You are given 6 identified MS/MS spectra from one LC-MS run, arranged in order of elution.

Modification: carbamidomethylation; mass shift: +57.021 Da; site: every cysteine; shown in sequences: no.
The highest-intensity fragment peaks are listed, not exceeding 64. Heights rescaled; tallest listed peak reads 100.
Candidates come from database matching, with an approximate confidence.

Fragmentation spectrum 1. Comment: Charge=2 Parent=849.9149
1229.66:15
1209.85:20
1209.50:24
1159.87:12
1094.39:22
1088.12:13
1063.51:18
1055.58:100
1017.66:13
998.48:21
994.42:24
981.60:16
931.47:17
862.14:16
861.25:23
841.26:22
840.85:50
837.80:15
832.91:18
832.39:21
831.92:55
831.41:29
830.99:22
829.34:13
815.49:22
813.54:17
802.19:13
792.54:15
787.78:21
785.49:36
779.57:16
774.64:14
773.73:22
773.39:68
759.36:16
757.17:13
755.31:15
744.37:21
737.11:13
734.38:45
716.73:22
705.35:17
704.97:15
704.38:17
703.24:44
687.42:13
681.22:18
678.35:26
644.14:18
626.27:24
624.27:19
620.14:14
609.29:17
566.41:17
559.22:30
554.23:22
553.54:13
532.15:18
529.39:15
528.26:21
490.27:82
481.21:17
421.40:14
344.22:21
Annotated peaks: y4 490.27, y7 +PAD 773.39, y9 +PK 998.48, y10 +G 1055.58, y10²⁺ 528.26, y14²⁺ 678.35, b3 +TLE 344.22, b13 1209.50, b7-H2O 626.27, parent-H2O²⁺ 840.85
Leading candidate: TLEAGGDGPKPADNTQK
Estimated probability: 90%
Other possibilities: none found
Theoretical neutral mass: 1697.8220 Da | Precursor mass error: -4.0 ppm | Neutral mass: 1697.815 Da

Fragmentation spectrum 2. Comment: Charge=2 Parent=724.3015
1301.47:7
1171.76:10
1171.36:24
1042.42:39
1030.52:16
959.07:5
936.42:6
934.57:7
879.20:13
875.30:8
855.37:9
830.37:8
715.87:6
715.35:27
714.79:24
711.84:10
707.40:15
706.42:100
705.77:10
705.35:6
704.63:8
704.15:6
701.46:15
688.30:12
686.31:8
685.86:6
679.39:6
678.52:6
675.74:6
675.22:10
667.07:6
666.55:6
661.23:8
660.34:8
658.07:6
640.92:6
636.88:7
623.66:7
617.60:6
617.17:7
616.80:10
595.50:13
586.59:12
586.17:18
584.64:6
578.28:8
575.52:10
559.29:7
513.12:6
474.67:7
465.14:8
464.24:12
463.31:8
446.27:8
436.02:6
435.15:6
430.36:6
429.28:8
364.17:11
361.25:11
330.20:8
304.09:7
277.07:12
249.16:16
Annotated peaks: y7 879.20, y8 +Y 1042.42, y9 +E 1171.36, b2 +YL 277.07, b10 1301.47, y3-NH3 330.20, a2 249.16, y9²⁺ or y5-H2O 586.17, parent-H2O²⁺ 715.35
Leading candidate: YLEYCDEQEAK
Estimated probability: 90%
Other possibilities: none found
Theoretical neutral mass: 1446.5973 Da | Precursor mass error: -6.1 ppm | Neutral mass: 1446.588 Da

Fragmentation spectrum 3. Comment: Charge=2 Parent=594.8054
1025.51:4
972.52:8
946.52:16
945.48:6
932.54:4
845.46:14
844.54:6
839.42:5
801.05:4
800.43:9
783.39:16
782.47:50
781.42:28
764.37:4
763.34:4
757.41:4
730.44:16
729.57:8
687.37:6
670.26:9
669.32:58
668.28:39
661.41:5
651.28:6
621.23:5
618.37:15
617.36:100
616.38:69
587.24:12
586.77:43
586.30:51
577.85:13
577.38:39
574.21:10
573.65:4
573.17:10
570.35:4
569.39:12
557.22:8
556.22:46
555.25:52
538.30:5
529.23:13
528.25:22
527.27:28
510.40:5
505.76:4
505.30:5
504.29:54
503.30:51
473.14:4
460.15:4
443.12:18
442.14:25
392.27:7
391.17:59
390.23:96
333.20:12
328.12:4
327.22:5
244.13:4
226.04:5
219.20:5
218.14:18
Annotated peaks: y2 +AK 218.14, y3 +D 333.20, y4 +G 390.23, y5 +L 503.30, y6 +L 616.38, y7 +I 729.57, y8 +D 844.54, y9 +T 945.48, b2 +EN 244.13, b4 +TD 460.15, b5 +I 573.17, b2-H2O 226.04, b3-H2O 327.22, b4-H2O 442.14, b5-H2O 555.25, b6-H2O 668.28, b7-H2O 781.42, b8-NH3 839.42, b10-NH3 1025.51, parent-NH3²⁺ 586.77
Leading candidate: ENTDILLGDAK
Estimated probability: 99%
Other possibilities: none found
Theoretical neutral mass: 1187.6034 Da | Precursor mass error: -6.0 ppm | Neutral mass: 1187.596 Da

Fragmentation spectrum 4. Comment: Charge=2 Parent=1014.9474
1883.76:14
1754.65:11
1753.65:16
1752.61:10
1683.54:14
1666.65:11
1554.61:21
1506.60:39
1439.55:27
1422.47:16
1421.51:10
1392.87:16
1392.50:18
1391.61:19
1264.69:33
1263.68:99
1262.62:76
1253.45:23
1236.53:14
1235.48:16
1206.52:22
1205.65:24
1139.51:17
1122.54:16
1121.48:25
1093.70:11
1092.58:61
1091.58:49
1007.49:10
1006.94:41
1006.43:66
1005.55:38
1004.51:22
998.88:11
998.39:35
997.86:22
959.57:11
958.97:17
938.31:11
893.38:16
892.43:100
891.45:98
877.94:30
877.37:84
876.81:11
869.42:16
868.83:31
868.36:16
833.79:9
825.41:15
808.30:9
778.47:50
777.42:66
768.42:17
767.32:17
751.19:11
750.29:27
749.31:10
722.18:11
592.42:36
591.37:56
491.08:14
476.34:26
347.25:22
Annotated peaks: y3 +SIK 347.25, y4 +E 476.34, y5 +D 591.37, y6 +W 777.42, y7 +N 891.45, y8 +L 1004.51, y9 +S 1091.58, y10 +N 1205.65, y11 +G 1262.62, y12 +E 1391.61, y15²⁺ +SCN 877.37, b6 767.32, b8 +GN 938.31, b6-H2O 749.31, b6-NH3 750.29, b10-NH3 1121.48, b11-NH3 1235.48, parent-H2O²⁺ 1005.55, parent-NH3²⁺ 1006.94, b6-NH3+i 751.19, b10-NH3+i 1122.54, y10+i 1206.52, b11-NH3+i 1236.53, y12+i 1392.50
Leading candidate: IYSCNEGNSLNWDESIK
Estimated probability: 99%
Other possibilities: none found
Theoretical neutral mass: 2027.8895 Da | Precursor mass error: -4.5 ppm | Neutral mass: 2027.880 Da

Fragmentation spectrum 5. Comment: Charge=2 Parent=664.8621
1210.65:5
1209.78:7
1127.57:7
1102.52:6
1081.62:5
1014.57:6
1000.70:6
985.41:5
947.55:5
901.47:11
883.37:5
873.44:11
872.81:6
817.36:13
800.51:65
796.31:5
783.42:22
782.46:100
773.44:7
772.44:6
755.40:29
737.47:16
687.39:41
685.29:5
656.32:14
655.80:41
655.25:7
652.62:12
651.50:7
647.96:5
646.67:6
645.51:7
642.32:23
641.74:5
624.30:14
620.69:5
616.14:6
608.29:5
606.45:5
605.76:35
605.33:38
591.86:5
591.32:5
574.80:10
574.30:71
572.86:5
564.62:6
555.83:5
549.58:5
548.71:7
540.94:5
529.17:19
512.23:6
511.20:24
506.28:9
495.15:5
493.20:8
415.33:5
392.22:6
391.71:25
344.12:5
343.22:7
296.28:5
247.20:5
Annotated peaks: y5 574.30, y6 +L 687.39, y7 +L 800.51, y9 +SI 1000.70, b5 529.17, b6 +L 642.32, b7 +L 755.40, b5-H2O 511.20, b6-H2O 624.30, b7-H2O 737.47, b9-H2O 947.55, parent-H2O²⁺ 655.80
Leading candidate: EAQSILLPLCGK
Estimated probability: 90%
Other possibilities: none found
Theoretical neutral mass: 1327.7170 Da | Precursor mass error: -5.5 ppm | Neutral mass: 1327.710 Da

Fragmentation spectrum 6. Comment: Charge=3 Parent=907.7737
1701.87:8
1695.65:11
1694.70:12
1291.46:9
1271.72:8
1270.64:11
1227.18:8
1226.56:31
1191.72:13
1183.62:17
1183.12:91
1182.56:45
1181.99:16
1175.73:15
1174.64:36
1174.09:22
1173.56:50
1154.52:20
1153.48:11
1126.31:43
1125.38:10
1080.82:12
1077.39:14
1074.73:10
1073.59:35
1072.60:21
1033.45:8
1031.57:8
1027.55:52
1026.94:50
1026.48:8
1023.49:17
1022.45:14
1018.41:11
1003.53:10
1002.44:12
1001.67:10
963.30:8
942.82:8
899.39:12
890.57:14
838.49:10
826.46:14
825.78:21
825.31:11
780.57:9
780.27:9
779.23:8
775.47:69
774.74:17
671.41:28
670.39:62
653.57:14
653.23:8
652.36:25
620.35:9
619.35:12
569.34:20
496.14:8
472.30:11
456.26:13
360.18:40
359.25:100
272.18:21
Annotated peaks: y2 +PR 272.18, y3 +S 359.25, y4 +I 472.30, y5 +F 619.35, y9 1022.45, y14²⁺ 774.74, y15²⁺ +T 825.78, y17²⁺ +YA 942.82, y19²⁺ +PA 1026.94, y20²⁺ +T 1077.39, b5 456.26, b6 +L 569.34, b7 +T 670.39, b9 +PA 838.49, b10 +Y 1001.67, b11 +A 1072.60, b12 +T 1173.56, b13 +P 1270.64, b23²⁺ 1182.56, b7-H2O 652.36, b7-H2O+i 653.23, b7+i 671.41, b13+i 1271.72
Leading candidate: LATGLLTPAYATPQDGEGGECFISPR
Estimated probability: 99%
Other possibilities: none found
Theoretical neutral mass: 2720.3116 Da | Precursor mass error: -4.5 ppm | Neutral mass: 2720.299 Da

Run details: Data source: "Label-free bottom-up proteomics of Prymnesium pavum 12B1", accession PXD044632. In terms of species, the sample is from Prymnesium parvum. Lyophilized cells lysed in urea/SDS buffer, sonicated, reduced (DTT), alkylated (IAA), trypsin digested; nanoLC C18 (150 mm) 183-min gradient, Orbitrap Fusion positive mode, data-dependent HCD with ion-trap MS2. Recorded for this sample: strain: 12B1; material: lyophilized cell pellet; extract: tryptic peptides (urea/SDS lysate). Peptides were generated by digestion with trypsin. Spectra were recorded on Orbitrap Fusion using CID fragmentation. MS2 resolution: low (0.5 m/z tolerance).